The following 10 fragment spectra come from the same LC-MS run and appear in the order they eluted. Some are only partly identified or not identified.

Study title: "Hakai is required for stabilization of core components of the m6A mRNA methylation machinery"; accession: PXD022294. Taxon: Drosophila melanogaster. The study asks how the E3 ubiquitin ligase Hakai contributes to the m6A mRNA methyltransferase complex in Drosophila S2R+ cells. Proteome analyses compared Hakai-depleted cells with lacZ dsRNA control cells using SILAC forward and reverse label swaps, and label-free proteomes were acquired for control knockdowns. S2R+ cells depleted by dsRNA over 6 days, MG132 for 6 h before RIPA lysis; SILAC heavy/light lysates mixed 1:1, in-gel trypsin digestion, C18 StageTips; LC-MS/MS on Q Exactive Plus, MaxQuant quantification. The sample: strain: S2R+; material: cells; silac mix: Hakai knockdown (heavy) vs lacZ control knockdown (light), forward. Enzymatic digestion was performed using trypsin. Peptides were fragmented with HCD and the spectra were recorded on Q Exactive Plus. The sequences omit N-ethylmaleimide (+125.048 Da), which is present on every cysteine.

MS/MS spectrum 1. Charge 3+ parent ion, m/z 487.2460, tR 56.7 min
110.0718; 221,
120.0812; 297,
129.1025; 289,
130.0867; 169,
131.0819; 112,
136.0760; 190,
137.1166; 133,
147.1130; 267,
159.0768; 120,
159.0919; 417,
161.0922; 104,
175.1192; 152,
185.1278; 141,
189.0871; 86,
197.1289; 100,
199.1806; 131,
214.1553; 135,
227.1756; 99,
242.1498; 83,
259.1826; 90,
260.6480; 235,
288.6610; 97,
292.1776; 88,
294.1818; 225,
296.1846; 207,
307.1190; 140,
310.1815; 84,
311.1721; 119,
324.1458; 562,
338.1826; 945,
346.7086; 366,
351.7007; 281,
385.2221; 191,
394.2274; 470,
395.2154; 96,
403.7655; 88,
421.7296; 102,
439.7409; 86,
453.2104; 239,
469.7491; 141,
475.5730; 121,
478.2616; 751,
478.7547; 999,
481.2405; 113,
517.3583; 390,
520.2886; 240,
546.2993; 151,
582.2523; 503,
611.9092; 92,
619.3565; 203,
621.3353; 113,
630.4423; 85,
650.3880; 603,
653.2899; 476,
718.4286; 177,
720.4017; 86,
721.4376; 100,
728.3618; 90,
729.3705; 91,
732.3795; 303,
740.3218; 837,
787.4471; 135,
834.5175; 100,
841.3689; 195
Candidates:
1) [+26.0157]-HKLDVTSAEDYR, 0.80
2) another sequence or form, 0.20
Fragment assignments: imm(H) at 110.0718 | imm(Y) at 136.0760 | y1 at 175.1192 | b4^2 at 260.6480 | b2 at 292.1776 | b5^2 at 310.1815 | y2 at 338.1826 | b6-H2O^2 at 351.7007 | b7-H2O^2 at 395.2154 | b8^2 at 439.7409 | y3 at 453.2104 | p-H2O^3 at 481.2405 | b4 at 520.2886 | y4 at 582.2523 | b5 at 619.3565 | y5 at 653.2899 | b6 at 720.4017 | y6 at 740.3218 | y7 at 841.3689

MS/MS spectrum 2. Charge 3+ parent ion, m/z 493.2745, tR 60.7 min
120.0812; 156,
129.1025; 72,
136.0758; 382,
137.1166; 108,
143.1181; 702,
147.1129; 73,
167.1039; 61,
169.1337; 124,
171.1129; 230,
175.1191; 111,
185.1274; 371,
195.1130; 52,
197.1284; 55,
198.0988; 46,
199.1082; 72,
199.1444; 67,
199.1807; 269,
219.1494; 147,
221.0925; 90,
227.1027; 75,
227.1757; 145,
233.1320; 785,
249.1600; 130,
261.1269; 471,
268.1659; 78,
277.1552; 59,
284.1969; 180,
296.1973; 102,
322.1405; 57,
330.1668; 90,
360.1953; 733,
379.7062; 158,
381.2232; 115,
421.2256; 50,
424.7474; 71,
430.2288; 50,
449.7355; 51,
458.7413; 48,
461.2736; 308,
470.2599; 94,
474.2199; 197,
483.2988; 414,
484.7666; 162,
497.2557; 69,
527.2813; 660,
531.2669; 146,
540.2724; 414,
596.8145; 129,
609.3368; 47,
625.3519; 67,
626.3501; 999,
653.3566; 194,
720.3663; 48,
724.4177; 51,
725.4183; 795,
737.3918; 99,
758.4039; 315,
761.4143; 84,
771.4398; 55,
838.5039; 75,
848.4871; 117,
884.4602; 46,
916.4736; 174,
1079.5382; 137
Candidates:
1) GILLYGTPEQKEK via the M+2 peak, 0.90
Chemical formula: C67H110N16O21 | Order taken from the database: G1-I2, P8-E12
Fragment assignments: y1-H2O at 129.1025 | imm(Y) at 136.0758 | a2 at 143.1181 | y1 at 147.1129 | b2 at 171.1129 | b3 at 284.1969 | int YGT at 322.1405 | y6^2 at 379.7062 | y7-H2O^2 at 421.2256 | y7^2 at 430.2288 | y8-H2O^2 at 449.7355 | y8^2 at 458.7413 | y9-H2O^2 at 531.2669 | y9^2 at 540.2724 | y10^2 at 596.8145 | y11^2 at 653.3566 | y6 at 758.4039 | y8 at 916.4736 | y9 at 1079.5382

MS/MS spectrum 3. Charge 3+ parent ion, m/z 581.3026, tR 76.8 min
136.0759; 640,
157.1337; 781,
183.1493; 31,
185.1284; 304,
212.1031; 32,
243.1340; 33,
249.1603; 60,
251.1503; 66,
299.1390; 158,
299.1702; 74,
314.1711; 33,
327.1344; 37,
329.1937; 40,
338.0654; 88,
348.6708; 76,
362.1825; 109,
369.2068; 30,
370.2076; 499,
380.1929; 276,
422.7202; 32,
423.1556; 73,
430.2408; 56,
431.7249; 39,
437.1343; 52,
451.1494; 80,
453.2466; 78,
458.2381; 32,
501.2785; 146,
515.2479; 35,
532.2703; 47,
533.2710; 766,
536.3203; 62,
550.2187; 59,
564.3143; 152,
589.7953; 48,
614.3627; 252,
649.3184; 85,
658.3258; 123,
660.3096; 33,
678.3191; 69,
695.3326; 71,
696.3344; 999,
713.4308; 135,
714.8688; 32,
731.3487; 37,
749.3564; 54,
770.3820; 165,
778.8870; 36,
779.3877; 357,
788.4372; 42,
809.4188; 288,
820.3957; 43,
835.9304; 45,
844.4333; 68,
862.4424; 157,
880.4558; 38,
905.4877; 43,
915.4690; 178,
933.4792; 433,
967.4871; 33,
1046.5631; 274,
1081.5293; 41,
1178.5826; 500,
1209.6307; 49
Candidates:
1) AIELHPNSAIYYANR[+10.0083], 0.99
Chemical formula: C72[13C]6H118N18[15N]4O23 | Precursor mass error: +2.1 ppm | Source protein: protein-serine/threonine phosphatase (PpD3, Q9VH81) | Position in protein: 75-89 | Order taken from the database: none
Fragment assignments: imm(Y) at 136.0759 | a2 at 157.1337 | b2 at 185.1284 | int PN at 212.1031 | int IE at 243.1340 | int LH at 251.1503 | int YY-CO at 299.1390 | y2 at 299.1702 | b3 at 314.1711 | int YY at 327.1344 | y5^2 at 348.6708 | int ELH-H2O at 362.1825 | y3 at 370.2076 | int ELH at 380.1929 | b8-H2O^2 at 422.7202 | b8^2 at 431.7249 | b9-H2O^2 at 458.2381 | y4 at 533.2710 | a5 at 536.3203 | b5 at 564.3143 | y10^2 at 589.7953 | y11-H2O^2 at 649.3184 | y11^2 at 658.3258 | y5 at 696.3344 | y12^2 at 714.8688 | b14-H2O^2 at 770.3820 | b14^2 at 779.3877 | y6 at 809.4188 | y14^2 at 835.9304 | b8-H2O at 844.4333 | b8 at 862.4424 | y7 at 880.4558 | a9 at 905.4877 | b9-H2O at 915.4690 | b9 at 933.4792 | y8 at 967.4871 | b10 at 1046.5631 | y9 at 1081.5293 | y10 at 1178.5826 | b11 at 1209.6307

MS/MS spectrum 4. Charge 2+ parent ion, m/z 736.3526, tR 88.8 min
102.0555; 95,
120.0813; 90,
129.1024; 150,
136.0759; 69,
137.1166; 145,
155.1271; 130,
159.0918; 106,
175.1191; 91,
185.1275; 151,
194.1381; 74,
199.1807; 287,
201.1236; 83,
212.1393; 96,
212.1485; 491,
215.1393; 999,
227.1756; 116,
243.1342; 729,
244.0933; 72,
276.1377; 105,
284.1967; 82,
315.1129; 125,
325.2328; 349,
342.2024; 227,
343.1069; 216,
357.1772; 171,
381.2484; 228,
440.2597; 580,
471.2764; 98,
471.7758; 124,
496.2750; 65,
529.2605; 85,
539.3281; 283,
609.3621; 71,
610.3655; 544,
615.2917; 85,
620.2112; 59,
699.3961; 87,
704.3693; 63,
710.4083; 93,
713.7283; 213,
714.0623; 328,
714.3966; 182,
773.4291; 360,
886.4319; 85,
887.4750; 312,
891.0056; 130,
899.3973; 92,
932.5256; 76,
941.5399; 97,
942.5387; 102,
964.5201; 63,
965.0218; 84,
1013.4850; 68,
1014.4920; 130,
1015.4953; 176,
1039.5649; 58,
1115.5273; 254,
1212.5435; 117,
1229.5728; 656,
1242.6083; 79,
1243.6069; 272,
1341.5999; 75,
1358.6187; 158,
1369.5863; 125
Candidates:
1) LENCNYAVDLGK[+8.0142], 0.99
Chemical formula: C57[13C]6H98N14[15N]2O22S | Precursor mass error: +0.1 ppm | Order taken from the database: none
Fragment assignments: imm(E) at 102.0555 | imm(Y) at 136.0759 | y1-H2O at 137.1166 | y1 at 155.1271 | y2-H2O at 194.1381 | y2 at 212.1485 | a2 at 215.1393 | b2 at 243.1342 | int EN at 244.0933 | int NC-CO at 315.1129 | y3 at 325.2328 | int NC at 343.1069 | b3 at 357.1772 | y4 at 440.2597 | y5 at 539.3281 | y6 at 610.3655 | y10^2 at 615.2917 | int NCNY at 620.2112 | y7 at 773.4291 | y8 at 887.4750 | y9 at 1115.5273 | y10-NH3 at 1212.5435 | y10 at 1229.5728 | y11-NH3 at 1341.5999 | y11 at 1358.6187

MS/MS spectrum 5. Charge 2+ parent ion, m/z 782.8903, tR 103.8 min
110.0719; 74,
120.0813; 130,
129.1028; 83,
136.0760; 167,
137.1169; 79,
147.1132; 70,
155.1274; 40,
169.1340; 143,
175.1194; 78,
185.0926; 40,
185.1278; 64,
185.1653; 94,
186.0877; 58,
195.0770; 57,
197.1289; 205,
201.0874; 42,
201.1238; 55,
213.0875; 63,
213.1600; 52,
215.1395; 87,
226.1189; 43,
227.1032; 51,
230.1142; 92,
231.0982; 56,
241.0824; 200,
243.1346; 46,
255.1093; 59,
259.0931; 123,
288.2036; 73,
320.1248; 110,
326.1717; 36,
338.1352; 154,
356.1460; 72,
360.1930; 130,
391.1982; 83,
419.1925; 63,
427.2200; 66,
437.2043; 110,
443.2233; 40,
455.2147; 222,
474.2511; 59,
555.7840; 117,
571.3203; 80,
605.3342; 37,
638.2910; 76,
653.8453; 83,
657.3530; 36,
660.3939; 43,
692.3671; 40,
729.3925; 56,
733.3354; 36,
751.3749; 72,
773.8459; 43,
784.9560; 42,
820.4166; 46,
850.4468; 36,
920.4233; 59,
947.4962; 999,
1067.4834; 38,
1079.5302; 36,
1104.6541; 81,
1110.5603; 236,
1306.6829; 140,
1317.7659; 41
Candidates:
1) [+42.0106]-ESPVYPVIYDANR, 0.85
2) another sequence or form, 0.15
Chemical formula: C71H105N17O23 | Precursor mass error: +5.8 ppm | Source protein: Phenylalanine--tRNA ligase beta subunit (beta-PheRS, Q9VCA5) | Position in protein: 216-228 | Order taken from the database: E1-S2, Y9-N12
Fragment assignments: imm(Y) at 136.0760 | int PV-CO at 169.1340 | y1 at 175.1194 | int SP at 185.0926 | int VI-CO at 185.1653 | int AN at 186.0877 | int PV at 197.1289 | int VI at 213.1600 | a2 at 231.0982 | b2-H2O at 241.0824 | b2 at 259.0931 | b3-H2O at 338.1352 | b3 at 356.1460 | int PVY at 360.1930 | a4 at 427.2200 | b4-H2O at 437.2043 | b4 at 455.2147 | y8^2 at 474.2511 | y9^2 at 555.7840 | y5 at 638.2910 | y11^2 at 653.8453 | y6 at 751.3749 | y7 at 850.4468 | y8 at 947.4962 | y9 at 1110.5603 | y11 at 1306.6829

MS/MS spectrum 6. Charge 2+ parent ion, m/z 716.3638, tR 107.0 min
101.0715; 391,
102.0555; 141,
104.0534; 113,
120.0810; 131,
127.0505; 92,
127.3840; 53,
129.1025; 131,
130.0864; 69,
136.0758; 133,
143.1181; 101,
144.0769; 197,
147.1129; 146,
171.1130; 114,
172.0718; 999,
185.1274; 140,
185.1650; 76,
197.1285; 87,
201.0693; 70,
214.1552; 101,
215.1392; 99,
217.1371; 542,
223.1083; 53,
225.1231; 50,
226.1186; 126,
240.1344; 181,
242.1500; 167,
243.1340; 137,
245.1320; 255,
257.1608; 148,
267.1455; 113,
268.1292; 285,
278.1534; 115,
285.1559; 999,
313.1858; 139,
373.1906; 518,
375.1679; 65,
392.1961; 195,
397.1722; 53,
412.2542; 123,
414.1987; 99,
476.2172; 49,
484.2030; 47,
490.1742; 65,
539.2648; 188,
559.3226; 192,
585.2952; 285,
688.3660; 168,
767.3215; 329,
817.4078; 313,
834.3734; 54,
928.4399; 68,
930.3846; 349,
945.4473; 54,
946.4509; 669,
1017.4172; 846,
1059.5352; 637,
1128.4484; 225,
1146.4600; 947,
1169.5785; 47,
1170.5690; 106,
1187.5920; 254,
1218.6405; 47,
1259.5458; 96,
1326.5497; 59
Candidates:
1) MLQIEEEFVQR[+10.0083], 0.99
Chemical formula: C56[13C]6H100N12[15N]4O20S | Precursor mass error: +1.9 ppm | Source protein: T-complex protein 1 subunit gamma (CCT3, P48605) | Position in protein: 269-279 | Order taken from the database: M1-L2
Fragment assignments: imm(Q) at 101.0715 | imm(E) at 102.0555 | imm(M) at 104.0534 | imm(F) at 120.0810 | y1 at 185.1274 | a2 at 217.1371 | b2 at 245.1320 | y2 at 313.1858 | b3 at 373.1906 | y3 at 412.2542 | y4 at 559.3226 | y9-H2O^2 at 585.2952 | y5 at 688.3660 | y6 at 817.4078 | y7-H2O at 928.4399 | y7 at 946.4509 | y8 at 1059.5352 | y9-H2O at 1169.5785 | y9-NH3 at 1170.5690 | y9 at 1187.5920

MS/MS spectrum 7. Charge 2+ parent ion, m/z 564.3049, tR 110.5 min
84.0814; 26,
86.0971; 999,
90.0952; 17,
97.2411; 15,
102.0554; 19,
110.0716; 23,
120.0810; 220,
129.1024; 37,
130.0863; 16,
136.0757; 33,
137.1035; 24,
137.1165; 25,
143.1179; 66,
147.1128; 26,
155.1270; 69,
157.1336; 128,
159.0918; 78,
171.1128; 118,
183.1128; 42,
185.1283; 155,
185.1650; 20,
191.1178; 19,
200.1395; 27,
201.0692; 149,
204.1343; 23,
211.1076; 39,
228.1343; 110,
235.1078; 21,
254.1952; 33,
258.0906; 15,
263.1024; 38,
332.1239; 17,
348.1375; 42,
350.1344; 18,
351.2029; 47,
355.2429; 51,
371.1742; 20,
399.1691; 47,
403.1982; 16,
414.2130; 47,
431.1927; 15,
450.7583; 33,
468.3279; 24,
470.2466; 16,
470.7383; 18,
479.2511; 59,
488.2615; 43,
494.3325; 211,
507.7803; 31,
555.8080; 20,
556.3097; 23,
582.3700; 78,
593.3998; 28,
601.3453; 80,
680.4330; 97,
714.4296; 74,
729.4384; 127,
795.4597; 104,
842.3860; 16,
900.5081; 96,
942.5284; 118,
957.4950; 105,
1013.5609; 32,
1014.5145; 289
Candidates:
1) LGCFNLTVK[+8.0142], 0.99
Chemical formula: C45[13C]6H82N10[15N]2O14S | Precursor mass error: +1.4 ppm | Order taken from the database: none
Fragment assignments: imm(L/I) at 86.0971 | imm(F) at 120.0810 | y1-H2O at 137.1165 | a2 at 143.1179 | y1 at 155.1270 | b2 at 171.1128 | int NL-CO at 200.1395 | int NL at 228.1343 | y2 at 254.1952 | y3 at 355.2429 | a3 at 371.1742 | b3 at 399.1691 | y4 at 468.3279 | y7-H2O^2 at 470.2466 | y7-NH3^2 at 470.7383 | y7^2 at 479.2511 | y5 at 582.3700 | y6 at 729.4384 | y7 at 957.4950 | y8 at 1014.5145

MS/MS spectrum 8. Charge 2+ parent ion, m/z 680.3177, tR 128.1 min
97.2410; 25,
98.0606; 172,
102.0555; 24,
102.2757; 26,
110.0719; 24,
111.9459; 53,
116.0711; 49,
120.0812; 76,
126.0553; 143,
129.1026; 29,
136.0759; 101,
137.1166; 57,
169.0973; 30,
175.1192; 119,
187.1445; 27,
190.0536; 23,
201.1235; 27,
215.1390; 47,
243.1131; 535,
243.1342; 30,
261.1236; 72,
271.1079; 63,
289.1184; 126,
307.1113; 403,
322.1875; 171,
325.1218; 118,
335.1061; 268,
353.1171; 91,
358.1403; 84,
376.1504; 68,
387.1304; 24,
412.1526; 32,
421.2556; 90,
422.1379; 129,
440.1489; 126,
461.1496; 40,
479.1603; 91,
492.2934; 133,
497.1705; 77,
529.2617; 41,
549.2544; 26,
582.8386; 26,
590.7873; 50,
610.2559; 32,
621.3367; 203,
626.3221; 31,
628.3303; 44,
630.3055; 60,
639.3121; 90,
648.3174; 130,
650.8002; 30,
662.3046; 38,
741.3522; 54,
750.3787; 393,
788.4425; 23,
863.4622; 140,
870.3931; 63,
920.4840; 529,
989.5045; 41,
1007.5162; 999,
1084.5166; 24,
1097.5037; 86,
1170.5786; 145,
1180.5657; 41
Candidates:
1) [+42.0106]-M[+15.9949]YSGLEEAVFR, 0.90
Chemical formula: C60H90N14O20S | Precursor mass error: +2.3 ppm | Source protein: T-complex protein 1 subunit theta (CCT8, Q7K3J0) | Position in protein: 21-31 | Order taken from the database: none
Fragment assignments: imm(E) at 102.0555 | imm(F) at 120.0812 | imm(Y) at 136.0759 | y1 at 175.1192 | b1 at 190.0536 | int LE-CO at 215.1390 | int LE at 243.1342 | b2-CH4SO at 289.1184 | y2 at 322.1875 | a2 at 325.1218 | b2-H2O at 335.1061 | b2 at 353.1171 | b3-CH4SO at 376.1504 | a3 at 412.1526 | y3 at 421.2556 | b3-H2O at 422.1379 | b3 at 440.1489 | b4-H2O at 479.1603 | y4 at 492.2934 | b4 at 497.1705 | b5 at 610.2559 | y5 at 621.3367 | p-CH4SO^2 at 648.3174 | y6 at 750.3787 | y7 at 863.4622 | y8 at 920.4840 | y9-H2O at 989.5045 | y9 at 1007.5162 | y10 at 1170.5786

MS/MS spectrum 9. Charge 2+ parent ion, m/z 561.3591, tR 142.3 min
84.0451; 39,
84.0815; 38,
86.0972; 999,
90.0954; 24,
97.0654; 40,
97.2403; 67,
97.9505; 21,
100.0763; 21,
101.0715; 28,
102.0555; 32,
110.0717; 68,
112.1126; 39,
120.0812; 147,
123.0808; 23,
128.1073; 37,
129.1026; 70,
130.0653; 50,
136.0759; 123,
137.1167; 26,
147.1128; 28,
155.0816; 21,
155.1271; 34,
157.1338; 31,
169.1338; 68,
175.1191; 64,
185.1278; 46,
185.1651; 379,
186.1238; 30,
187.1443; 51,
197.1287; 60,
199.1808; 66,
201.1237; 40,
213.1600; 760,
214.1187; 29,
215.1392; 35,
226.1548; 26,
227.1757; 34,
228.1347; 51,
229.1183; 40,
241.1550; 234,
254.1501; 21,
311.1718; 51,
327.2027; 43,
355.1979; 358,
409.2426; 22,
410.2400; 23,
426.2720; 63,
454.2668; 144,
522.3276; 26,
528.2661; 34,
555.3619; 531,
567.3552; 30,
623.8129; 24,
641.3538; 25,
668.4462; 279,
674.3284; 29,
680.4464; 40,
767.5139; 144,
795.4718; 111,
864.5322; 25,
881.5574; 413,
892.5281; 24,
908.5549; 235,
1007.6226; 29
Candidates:
1) [+26.0157]-TLNVLPGLIR, 0.80
2) another sequence or form, 0.20
Fragment assignments: imm(L/I) at 86.0972 | a1 at 100.0763 | int PG at 155.0816 | y1 at 175.1191 | int NV-CO at 186.1238 | int LI-CO at 199.1808 | a2 at 213.1600 | int NV at 214.1187 | int LI at 227.1757 | int LN at 228.1347 | b2 at 241.1550 | a3 at 327.2027 | b3 at 355.1979 | a4 at 426.2720 | b4 at 454.2668 | y5 at 555.3619 | b5 at 567.3552 | y6 at 668.4462 | y7 at 767.5139 | y8-NH3 at 864.5322 | y8 at 881.5574

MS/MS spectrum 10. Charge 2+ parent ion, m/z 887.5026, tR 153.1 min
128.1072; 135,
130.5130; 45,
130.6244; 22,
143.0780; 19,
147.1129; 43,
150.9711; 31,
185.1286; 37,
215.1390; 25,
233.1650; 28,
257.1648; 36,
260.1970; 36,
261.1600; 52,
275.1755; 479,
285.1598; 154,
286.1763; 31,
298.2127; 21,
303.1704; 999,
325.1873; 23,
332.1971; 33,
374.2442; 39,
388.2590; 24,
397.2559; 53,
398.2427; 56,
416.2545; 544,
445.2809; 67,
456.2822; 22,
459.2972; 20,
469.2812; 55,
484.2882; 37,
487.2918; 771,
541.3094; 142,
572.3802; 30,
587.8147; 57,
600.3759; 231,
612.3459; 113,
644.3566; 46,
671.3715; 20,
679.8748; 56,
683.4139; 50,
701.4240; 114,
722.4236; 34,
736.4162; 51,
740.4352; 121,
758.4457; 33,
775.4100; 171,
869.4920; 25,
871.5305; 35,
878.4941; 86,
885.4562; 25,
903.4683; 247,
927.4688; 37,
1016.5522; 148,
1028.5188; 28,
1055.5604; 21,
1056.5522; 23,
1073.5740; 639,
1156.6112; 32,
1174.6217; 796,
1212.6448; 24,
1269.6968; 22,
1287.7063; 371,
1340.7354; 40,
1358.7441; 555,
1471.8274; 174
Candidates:
1) [+42.0106]-LFIALTGIQYAGSHLK, 0.85
2) another sequence or form, 0.15
Chemical formula: C84H132N20O22 | Precursor mass error: +4.6 ppm | Order taken from the database: L1-F2
Fragment assignments: a1 at 128.1072 | y1 at 147.1129 | int IA at 185.1286 | int LT at 215.1390 | int FI-CO at 233.1650 | y2 at 260.1970 | int FI at 261.1600 | a2 at 275.1755 | b2-H2O at 285.1598 | int ALT at 286.1763 | int IAL at 298.2127 | b2 at 303.1704 | int FIA at 332.1971 | a3 at 388.2590 | y3 at 397.2559 | b3-H2O at 398.2427 | b3 at 416.2545 | int FIAL at 445.2809 | a4 at 459.2972 | b4-H2O at 469.2812 | y4 at 484.2882 | b4 at 487.2918 | y5 at 541.3094 | a5 at 572.3802 | y11^2 at 587.8147 | b5 at 600.3759 | y6 at 612.3459 | y12^2 at 644.3566 | y13^2 at 679.8748 | b6-H2O at 683.4139 | b6 at 701.4240 | y14^2 at 736.4162 | b7-H2O at 740.4352 | b7 at 758.4457 | y7 at 775.4100 | b8 at 871.5305 | p-H2O^2 at 878.4941 | y8-H2O at 885.4562 | y8 at 903.4683 | y9 at 1016.5522 | y10-H2O at 1055.5604 | y10-NH3 at 1056.5522 | y10 at 1073.5740 | y11-H2O at 1156.6112 | y11 at 1174.6217 | y12-H2O at 1269.6968 | y12 at 1287.7063 | y13-H2O at 1340.7354 | y13 at 1358.7441 | y14 at 1471.8274